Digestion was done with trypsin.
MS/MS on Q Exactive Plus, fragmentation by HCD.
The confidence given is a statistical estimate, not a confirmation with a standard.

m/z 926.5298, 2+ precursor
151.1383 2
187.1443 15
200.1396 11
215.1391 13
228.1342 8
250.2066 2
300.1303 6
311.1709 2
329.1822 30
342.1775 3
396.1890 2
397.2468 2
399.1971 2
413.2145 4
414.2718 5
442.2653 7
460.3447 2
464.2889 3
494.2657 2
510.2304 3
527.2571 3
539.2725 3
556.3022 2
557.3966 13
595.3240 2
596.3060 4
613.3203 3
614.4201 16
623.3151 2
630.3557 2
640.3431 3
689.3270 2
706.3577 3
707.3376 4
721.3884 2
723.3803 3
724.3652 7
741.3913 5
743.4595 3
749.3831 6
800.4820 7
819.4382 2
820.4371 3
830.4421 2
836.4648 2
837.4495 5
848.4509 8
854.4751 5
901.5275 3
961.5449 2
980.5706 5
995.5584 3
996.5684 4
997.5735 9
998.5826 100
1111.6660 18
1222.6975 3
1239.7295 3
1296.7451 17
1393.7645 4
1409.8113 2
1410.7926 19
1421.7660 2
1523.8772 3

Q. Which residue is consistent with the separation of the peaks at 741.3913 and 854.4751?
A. A difference of 113.0838 is observed; it matches leucine or isoleucine (L/I), residue mass 113.0841.

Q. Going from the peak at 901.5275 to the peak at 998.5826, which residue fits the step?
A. With a residue mass of 97.0528, proline (P) matches the gap of 97.0551.

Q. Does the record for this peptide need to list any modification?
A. Yes. Modification(s): a SILAC label on K18.

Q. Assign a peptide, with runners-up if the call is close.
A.
1) TLNINGQIPTGEGPPLVK(+4.03) (prob. 0.99)

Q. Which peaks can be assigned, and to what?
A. 151.1383 is y1 | 187.1443 is a2 | 200.1396 is internal-LN-CO | 215.1391 is b2 | 228.1342 is internal-LN | 250.2066 is y2 | 300.1303 is internal-NGQ | 311.1709 is b3-H2O | 329.1822 is b3 | 342.1775 is internal-NIN | 399.1971 is internal-NING | 413.2145 is internal-INGQ | 414.2718 is a4 | 442.2653 is b4 | 460.3447 is y4 | 556.3022 is b5 | 557.3966 is y5 | 595.3240 is b6-H2O | 596.3060 is b6-NH3 | 614.4201 is y6 | 723.3803 is b7-H2O | 724.3652 is b7-NH3 | 741.3913 is b7 | 743.4595 is y7 | 800.4820 is y8 | 836.4648 is b8-H2O | 837.4495 is b8-NH3 | 854.4751 is b8 | 901.5275 is y9 | 980.5706 is y10-H2O | 998.5826 is y10 | 1111.6660 is y11 | 1222.6975 is y12-NH3 | 1239.7295 is y12 | 1296.7451 is y13 | 1393.7645 is y14-NH3 | 1410.7926 is y14 | 1523.8772 is y15

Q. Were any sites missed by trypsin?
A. No site was missed.

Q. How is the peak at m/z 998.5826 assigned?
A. The peak at m/z 998.5826 comes from y10, that is, the last 10 residues (PTGEGPPLVK), charge 1+.

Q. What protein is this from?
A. Protein 4.1 (EPB41, P11171), residues 716 to 733.